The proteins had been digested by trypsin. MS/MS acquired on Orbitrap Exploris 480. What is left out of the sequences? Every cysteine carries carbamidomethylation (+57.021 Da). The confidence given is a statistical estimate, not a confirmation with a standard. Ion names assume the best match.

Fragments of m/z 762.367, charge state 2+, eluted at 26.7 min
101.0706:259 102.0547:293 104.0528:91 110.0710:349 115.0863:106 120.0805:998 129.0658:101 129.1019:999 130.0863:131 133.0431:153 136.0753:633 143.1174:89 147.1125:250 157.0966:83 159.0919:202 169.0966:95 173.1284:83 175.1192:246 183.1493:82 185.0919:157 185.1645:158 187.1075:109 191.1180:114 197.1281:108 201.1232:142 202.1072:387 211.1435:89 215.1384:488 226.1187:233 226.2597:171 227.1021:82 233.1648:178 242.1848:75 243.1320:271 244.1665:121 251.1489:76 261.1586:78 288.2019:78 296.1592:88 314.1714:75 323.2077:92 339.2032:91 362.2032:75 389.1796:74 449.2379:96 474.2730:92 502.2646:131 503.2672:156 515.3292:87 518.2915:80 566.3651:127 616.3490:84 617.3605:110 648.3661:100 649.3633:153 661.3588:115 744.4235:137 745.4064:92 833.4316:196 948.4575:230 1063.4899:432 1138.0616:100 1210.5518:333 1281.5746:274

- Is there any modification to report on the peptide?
  Modifications to report: none.

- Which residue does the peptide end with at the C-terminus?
  Arginine, i.e. R.

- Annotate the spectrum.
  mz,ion
175.1192,y1
518.2915,y4
617.3605,y5
833.4316,y7
948.4575,y8
1063.4899,y9
1210.5518,y10
1281.5746,y11
243.1320,b2
314.1714,b3
296.1592,b3-H2O
102.0547,a1
215.1384,a2
120.0805,imm. F

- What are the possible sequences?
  {"ELAFDDSEVELTR": 0.99}

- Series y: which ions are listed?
  y1, y4, y5, y7, y8, y9, y10 and y11.